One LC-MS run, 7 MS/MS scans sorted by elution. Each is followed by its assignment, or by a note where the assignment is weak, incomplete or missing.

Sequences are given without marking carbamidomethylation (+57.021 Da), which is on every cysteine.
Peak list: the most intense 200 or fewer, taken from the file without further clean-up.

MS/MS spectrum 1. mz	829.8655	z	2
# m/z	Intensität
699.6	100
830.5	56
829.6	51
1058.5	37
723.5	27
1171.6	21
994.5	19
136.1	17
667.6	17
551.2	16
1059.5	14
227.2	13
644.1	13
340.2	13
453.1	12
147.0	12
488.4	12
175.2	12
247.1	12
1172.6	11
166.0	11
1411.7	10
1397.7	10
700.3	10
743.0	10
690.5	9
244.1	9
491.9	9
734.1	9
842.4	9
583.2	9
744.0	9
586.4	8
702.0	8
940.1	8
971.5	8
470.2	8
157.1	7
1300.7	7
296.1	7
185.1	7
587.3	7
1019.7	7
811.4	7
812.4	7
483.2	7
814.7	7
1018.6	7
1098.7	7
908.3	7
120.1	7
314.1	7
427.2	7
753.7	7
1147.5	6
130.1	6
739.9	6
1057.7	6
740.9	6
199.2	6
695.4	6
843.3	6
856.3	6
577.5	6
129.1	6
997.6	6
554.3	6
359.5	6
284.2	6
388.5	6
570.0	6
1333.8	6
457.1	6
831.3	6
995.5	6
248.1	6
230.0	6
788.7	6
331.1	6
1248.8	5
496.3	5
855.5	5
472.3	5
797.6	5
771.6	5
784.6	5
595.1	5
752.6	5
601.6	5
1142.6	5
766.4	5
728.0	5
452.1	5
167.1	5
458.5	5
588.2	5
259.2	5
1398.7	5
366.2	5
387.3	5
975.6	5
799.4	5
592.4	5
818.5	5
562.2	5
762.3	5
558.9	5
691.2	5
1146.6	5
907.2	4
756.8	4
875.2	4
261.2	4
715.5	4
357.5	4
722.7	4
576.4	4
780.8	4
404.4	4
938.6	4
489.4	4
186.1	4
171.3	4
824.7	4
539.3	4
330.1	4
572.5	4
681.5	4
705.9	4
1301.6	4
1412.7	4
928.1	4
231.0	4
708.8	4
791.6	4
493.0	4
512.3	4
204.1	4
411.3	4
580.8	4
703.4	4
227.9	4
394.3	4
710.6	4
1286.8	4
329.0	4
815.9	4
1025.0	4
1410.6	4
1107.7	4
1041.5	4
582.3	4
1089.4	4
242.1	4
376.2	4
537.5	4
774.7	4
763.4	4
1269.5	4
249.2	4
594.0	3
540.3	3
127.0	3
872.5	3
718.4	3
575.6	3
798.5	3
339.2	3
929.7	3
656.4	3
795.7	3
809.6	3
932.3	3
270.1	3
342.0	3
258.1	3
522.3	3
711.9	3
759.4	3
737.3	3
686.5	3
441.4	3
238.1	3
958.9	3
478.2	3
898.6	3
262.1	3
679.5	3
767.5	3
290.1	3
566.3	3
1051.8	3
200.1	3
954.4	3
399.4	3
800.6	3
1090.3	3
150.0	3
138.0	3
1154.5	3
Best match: SSSPELSEM[Oxidation]LEYDR - 99%
Calculated mass: 1657.7141 Da | Measured neutral mass: 1657.716 Da
Peak assignments: y11 2+ at 699.6, y8 at 1058.5, y9 at 1171.6, immonium Y at 136.1, a2 at 147.0, b5 at 488.4, b2 or y1 at 175.2, y9 isotope at 1172.6, y11 at 1397.7, y12 2+ at 743.0, y11-H2O 2+ at 690.5, b3-H2O at 244.1, y12-H2O 2+ at 734.1, y6 at 842.4, b6-H2O at 583.2, y9 2+ at 586.4, y7 at 971.5, y10 at 1300.7, y5 at 695.4, y6 isotope at 843.3, y11 isotope at 1398.7, b8-H2O at 799.4, b5 isotope at 489.4, y10 isotope at 1301.6, y4 at 582.3, y2 at 290.1

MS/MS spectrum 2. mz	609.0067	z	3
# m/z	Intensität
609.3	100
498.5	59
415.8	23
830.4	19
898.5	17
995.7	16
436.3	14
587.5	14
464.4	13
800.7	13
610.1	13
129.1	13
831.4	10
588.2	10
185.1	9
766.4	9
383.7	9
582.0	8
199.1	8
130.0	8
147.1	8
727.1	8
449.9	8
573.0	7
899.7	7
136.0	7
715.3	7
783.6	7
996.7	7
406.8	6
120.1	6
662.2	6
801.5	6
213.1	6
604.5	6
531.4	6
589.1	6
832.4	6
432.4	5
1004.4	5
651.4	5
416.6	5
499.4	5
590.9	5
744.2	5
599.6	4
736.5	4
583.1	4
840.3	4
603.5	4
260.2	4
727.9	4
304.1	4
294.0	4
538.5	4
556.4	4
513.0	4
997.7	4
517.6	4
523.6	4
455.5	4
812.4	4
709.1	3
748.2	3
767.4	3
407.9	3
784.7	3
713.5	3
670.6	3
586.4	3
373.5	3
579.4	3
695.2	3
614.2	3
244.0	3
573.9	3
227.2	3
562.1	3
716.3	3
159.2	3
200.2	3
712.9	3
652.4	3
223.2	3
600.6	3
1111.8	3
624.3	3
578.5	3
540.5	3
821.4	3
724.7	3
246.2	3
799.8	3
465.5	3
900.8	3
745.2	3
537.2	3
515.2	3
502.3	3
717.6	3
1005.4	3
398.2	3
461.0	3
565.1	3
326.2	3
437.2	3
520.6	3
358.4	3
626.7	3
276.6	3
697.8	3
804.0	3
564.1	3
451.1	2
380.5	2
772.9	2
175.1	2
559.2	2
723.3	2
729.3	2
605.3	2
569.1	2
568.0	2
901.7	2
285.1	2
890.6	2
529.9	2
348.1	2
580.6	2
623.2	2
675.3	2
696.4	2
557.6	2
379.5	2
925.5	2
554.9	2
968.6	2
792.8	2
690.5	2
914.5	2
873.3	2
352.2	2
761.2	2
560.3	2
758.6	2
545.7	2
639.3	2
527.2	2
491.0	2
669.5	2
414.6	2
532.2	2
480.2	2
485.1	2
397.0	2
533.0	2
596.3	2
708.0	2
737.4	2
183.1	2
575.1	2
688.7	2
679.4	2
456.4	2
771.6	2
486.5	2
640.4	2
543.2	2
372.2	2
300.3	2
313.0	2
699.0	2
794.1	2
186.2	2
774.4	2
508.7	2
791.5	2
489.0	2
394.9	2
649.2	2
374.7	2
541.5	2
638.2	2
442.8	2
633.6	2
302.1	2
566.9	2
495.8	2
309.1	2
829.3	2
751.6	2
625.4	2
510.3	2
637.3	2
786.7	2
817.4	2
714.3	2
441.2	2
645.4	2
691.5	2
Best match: M[Oxidation]RPWKDPPSDLLLLK - 99%
Calculated mass: 1823.9968 Da | Measured neutral mass: 1823.998 Da
Peak assignments: y9 2+ at 498.5, b6 2+ at 415.8, b6 at 830.4, y8 at 898.5, y9 at 995.7, b7 2+ at 464.4, y1-H2O at 129.1, b6 isotope at 831.4, y1 at 147.1, b12 2+ at 727.1, y8 2+ at 449.9, y8 isotope at 899.7, b5 at 715.3, b13 2+ at 783.6, y9 isotope at 996.7, a1 at 120.1, y2 at 260.2, b2 at 304.1, b5 isotope at 716.3, y4 at 486.5

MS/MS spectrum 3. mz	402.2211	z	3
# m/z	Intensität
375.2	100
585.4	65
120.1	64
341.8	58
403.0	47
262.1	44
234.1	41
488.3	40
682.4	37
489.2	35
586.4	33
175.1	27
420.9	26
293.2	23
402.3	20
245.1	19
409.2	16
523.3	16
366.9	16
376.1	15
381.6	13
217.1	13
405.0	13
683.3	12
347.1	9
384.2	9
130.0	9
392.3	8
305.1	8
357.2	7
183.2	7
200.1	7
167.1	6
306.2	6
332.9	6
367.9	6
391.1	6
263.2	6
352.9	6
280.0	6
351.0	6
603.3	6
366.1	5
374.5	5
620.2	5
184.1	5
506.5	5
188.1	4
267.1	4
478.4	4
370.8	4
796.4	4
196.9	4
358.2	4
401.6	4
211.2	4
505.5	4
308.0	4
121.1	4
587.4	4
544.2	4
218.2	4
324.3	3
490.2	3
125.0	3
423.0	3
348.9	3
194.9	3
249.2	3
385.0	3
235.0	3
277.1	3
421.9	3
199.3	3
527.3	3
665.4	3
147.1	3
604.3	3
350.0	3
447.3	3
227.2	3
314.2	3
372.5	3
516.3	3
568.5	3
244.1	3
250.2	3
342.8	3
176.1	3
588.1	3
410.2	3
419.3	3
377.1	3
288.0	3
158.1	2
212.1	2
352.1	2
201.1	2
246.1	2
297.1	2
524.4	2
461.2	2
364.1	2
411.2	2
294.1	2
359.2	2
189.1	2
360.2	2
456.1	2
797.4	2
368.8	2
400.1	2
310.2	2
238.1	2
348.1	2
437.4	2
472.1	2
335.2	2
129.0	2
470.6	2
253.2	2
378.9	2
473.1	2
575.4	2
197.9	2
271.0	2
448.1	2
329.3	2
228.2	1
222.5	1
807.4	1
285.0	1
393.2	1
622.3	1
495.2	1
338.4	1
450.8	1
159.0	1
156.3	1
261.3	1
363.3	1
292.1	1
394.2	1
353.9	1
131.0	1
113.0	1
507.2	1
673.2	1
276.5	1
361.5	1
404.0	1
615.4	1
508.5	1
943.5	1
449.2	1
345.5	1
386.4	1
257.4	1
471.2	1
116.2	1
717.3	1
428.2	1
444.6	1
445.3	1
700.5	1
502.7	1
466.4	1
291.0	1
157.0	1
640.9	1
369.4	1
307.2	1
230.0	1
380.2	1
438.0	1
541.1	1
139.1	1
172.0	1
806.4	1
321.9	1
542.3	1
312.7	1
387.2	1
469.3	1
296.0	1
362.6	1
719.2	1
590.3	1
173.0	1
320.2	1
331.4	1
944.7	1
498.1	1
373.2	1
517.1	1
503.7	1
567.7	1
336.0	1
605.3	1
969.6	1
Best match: NFFNPPIISR - 99%
Calculated mass: 1203.6400 Da | Measured neutral mass: 1203.641 Da
Peak assignments: y3 at 375.2, y5 at 585.4, immonium F at 120.1, y6 2+ at 341.8, y2 or b2 at 262.1, a2 at 234.1, y4 at 488.3, y6 at 682.4, y5 isotope at 586.4, y1 at 175.1, y5 2+ at 293.2, b2-NH3 or y2-NH3 at 245.1, b3 at 409.2, b4 at 523.3, y3 isotope at 376.1, y6 isotope at 683.3, b3-H2O at 391.1, b5 at 620.2, y7 at 796.4, b3 isotope at 410.2, b4 isotope at 524.4, y7 isotope at 797.4

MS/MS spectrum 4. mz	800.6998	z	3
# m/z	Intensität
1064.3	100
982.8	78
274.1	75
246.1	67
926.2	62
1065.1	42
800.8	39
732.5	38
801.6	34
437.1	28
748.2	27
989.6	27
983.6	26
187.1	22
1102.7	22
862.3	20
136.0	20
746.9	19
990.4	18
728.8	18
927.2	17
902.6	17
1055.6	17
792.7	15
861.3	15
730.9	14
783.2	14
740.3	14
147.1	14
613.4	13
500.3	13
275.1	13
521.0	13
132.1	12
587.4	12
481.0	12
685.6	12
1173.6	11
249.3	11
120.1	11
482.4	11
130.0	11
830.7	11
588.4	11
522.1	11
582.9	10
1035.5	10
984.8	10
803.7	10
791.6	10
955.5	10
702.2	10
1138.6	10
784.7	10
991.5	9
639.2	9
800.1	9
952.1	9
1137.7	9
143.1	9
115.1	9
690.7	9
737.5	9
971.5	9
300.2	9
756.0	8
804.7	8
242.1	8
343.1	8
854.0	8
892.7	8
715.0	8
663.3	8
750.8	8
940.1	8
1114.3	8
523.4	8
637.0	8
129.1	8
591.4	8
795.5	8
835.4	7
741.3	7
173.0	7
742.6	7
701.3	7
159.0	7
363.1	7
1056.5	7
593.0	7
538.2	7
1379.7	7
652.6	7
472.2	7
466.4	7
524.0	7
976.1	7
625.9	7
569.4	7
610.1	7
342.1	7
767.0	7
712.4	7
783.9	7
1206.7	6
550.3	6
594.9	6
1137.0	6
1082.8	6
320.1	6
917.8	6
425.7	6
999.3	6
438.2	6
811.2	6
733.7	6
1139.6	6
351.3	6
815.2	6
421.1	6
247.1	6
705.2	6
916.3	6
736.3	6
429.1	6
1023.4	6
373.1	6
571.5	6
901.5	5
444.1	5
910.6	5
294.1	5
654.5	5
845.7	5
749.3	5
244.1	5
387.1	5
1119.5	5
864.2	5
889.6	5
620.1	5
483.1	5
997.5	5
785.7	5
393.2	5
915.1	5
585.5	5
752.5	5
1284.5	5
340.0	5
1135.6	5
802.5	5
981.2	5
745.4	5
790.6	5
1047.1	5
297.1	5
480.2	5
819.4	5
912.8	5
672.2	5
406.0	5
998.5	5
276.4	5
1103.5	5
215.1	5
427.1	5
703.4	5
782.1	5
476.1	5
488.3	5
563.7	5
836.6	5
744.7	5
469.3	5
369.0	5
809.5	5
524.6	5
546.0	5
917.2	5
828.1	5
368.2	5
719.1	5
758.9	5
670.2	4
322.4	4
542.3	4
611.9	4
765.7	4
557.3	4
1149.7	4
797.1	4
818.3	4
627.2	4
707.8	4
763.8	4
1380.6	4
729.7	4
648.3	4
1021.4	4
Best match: SWYLEDNINKFCENPDEVK - 99%
Calculated mass: 2399.0740 Da | Measured neutral mass: 2399.078 Da
Peak assignments: y17 2+ at 1064.3, y16 2+ at 982.8, b2 at 274.1, y2 or a2 at 246.1, y15 2+ at 926.2, b3 at 437.1, immonium Y at 136.0, y12 2+ at 746.9, y14 2+ at 861.3, y1 at 147.1, y5 at 587.4, immonium F at 120.1, y1-NH3 at 130.0, y11 2+ at 690.7, y6 at 701.3, immonium W at 159.0, y11 at 1379.7, b4 at 550.3, b3 isotope at 438.2, b9 at 1135.6, y11 isotope at 1380.6, b8 at 1021.4

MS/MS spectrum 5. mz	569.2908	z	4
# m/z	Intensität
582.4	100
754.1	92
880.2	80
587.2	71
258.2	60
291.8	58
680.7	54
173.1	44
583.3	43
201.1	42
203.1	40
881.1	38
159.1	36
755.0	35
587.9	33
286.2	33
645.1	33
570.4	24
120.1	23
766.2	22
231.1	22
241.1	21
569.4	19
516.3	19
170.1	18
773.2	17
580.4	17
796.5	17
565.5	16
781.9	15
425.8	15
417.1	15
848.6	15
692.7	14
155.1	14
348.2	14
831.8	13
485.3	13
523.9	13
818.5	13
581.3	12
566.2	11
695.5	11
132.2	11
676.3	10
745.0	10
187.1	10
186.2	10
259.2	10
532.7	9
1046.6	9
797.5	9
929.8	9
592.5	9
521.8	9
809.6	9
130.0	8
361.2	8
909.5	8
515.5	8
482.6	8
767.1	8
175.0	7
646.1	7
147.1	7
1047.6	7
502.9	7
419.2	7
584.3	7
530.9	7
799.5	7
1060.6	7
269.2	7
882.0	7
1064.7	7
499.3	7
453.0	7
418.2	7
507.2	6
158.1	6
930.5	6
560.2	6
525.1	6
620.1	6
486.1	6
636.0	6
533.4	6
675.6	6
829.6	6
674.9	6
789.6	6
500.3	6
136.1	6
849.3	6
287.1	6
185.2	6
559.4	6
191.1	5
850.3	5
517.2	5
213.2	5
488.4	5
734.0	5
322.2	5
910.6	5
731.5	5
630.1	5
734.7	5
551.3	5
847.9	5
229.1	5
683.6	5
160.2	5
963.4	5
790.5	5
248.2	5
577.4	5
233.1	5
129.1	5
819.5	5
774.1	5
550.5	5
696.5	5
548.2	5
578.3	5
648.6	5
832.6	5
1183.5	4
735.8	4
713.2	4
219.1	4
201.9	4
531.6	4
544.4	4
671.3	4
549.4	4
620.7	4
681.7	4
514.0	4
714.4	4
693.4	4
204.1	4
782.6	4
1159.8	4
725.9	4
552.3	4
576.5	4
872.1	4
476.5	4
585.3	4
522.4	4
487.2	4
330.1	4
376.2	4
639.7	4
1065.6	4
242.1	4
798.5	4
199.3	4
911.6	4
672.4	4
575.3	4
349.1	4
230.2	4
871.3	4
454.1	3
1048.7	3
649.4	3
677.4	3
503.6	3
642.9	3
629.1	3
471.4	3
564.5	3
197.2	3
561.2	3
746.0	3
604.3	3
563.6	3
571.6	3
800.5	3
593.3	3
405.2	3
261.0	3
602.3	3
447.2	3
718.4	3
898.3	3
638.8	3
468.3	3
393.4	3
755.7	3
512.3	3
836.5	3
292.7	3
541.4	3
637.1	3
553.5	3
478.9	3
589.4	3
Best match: WVMVPMM[Oxidation]SLHHLTIPYFR - 80% / WVMVPM[Oxidation]MSLHHLTIPYFR - 15%
Too few site-determining ions to place the modification firmly.
Measured neutral mass: 2273.134 Da
Peak assignments under the best match: y4 at 582.4, y14 2+ at 880.2, y14 3+ at 587.2, a2 at 258.2, y4 2+ at 291.8, y4 isotope at 583.3, immonium W at 159.1, b2 at 286.2, immonium F at 120.1, y12 2+ at 766.2, b4 at 516.3, y6 at 796.5, b3 at 417.1, y11 2+ at 692.7, y13 2+ at 831.8, y3 at 485.3, y8 2+ at 523.9, y5 at 695.5, y8 at 1046.6, y6 isotope at 797.5, y15 2+ at 929.8, y9 2+ at 592.5, y7 at 909.5, y8 isotope at 1047.6, immonium Y at 136.1, b4 isotope at 517.2, y2 at 322.2, y7 isotope at 910.6, y5 isotope at 696.5

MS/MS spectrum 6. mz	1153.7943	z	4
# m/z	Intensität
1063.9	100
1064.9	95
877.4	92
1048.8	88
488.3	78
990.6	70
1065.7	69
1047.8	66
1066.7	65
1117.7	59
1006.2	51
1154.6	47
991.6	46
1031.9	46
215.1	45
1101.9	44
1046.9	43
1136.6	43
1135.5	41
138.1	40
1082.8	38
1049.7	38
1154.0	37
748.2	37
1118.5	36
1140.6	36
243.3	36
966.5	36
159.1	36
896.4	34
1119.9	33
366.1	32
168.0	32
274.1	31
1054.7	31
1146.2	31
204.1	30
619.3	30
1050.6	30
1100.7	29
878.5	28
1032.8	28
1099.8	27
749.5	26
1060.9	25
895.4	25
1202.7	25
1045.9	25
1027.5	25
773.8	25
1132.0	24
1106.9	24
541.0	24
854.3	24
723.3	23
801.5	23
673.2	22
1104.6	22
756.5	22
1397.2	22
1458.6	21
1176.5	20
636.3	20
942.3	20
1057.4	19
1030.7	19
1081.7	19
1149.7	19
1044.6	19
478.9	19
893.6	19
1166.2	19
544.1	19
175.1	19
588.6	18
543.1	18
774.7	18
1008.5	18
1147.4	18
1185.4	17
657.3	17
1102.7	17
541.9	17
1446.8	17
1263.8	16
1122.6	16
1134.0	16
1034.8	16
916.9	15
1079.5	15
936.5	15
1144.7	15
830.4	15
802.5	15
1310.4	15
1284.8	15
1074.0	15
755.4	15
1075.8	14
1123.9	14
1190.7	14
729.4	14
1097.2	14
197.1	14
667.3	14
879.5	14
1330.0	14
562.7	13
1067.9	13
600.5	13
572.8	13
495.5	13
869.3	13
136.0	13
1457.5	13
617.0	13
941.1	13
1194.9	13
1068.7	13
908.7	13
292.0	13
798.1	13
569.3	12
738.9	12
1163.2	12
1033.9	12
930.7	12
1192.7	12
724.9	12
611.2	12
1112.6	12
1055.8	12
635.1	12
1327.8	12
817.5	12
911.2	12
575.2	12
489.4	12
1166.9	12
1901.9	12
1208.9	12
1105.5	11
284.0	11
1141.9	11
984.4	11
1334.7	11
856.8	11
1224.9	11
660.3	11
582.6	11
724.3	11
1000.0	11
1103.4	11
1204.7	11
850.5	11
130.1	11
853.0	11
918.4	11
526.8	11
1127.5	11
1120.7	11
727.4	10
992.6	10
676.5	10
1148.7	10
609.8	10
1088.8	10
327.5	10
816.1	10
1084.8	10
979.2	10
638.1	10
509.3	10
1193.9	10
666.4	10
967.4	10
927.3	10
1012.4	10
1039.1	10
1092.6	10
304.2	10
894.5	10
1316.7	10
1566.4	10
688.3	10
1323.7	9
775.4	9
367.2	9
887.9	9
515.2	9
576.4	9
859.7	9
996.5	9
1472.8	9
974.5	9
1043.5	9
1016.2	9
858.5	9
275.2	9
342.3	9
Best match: LEPGKEYLIM[Oxidation]GLDGATYDLEGHPQYLLDSNSWIEEMPSER - 98%
Calculated mass: 4611.1462 Da | Measured neutral mass: 4611.148 Da
Peak assignments: y7 at 877.4, b19 2+ at 1048.8, y4 at 488.3, y8 at 990.6, y8 isotope at 991.6, a2 at 215.1, y27 3+ at 1046.9, y6 at 748.2, b2 at 243.3, immonium W at 159.1, y5 at 619.3, y7 isotope at 878.5, y9 at 1176.5, y1 at 175.1, immonium Y at 136.0, b7 at 817.5, y4 isotope at 489.4, b21 2+ or y30 3+ at 1141.9, y2 at 304.2, b9 at 1043.5

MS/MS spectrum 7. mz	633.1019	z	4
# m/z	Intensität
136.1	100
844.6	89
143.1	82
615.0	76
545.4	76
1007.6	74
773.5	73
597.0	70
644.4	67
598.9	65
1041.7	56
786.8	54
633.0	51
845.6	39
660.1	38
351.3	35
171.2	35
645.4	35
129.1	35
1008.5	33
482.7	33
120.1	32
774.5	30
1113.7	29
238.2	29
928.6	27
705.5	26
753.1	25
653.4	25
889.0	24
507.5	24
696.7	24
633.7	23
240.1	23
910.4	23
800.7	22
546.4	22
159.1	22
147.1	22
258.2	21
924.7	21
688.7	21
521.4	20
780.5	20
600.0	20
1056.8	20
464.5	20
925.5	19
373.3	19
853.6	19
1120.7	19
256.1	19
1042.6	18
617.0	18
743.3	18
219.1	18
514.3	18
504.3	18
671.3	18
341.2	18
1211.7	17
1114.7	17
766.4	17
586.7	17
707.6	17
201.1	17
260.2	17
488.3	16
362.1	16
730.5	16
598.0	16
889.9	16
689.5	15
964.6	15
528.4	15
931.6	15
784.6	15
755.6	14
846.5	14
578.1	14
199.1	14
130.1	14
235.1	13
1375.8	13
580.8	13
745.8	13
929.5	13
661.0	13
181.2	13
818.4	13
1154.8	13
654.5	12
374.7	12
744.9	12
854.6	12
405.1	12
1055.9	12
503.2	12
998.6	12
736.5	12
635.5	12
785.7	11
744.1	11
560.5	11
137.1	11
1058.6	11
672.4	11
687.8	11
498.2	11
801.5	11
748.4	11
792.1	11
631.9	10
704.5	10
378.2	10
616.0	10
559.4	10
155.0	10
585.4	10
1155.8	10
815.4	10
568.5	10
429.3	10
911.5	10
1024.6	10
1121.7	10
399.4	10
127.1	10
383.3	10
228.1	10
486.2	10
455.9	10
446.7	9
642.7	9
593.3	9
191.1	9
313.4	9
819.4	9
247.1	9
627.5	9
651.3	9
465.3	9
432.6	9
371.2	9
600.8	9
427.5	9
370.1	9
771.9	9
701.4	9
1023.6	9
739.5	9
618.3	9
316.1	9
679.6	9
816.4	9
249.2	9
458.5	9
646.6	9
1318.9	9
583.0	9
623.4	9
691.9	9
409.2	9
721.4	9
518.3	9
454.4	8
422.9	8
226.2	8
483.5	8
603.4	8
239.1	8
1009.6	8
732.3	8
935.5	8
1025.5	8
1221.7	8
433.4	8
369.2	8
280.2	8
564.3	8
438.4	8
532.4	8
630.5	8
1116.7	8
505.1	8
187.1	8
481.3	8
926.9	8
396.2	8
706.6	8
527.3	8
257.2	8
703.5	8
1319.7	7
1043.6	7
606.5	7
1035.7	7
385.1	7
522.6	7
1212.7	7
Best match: EKPQSTISGLLGPTLYAEVGDIIK - 99%
Calculated mass: 2528.3738 Da | Measured neutral mass: 2528.378 Da
Peak assignments: immonium Y at 136.1, y8 at 844.6, y5 at 545.4, y9 at 1007.6, y7 at 773.5, y6 at 644.4, b10 at 1041.7, y8 isotope at 845.6, y12 2+ at 660.1, y6 isotope at 645.4, y9 isotope at 1008.5, y7 isotope at 774.5, b9 at 928.6, b14 2+ at 705.5, b6-H2O at 653.4, y5 isotope at 546.4, y1 at 147.1, b2 at 258.2, y13 2+ at 688.7, y3 at 373.3, y10 at 1120.7, b10 isotope at 1042.6, b6 at 671.3, b12 at 1211.7, y2 at 260.2, y4 at 488.3, y5-NH3 at 528.4, y13 at 1375.8, b9 isotope at 929.5, b11 at 1154.8, b6-H2O isotope at 654.5, b11 isotope at 1155.8, y10 isotope at 1121.7, y6-NH3 at 627.5, b10-H2O at 1023.6, y12 at 1318.9, y11 at 1221.7, y3 2+ at 187.1, y5-H2O at 527.3, y12 isotope at 1319.7, b12 2+ at 606.5, b12 isotope at 1212.7

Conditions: The biological source of the sample is Homo sapiens. The sample: material: neuron-derived exosomes from blood plasma; clinical group: Parkinson disease; extract: L1CAM immunocapture, S-trap tryptic digest. The digestion used trypsin. Tandem mass spectra were obtained on Orbitrap Fusion by means of HCD fragmentation. Fragments were measured at unit resolution, so match them within 0.5 m/z.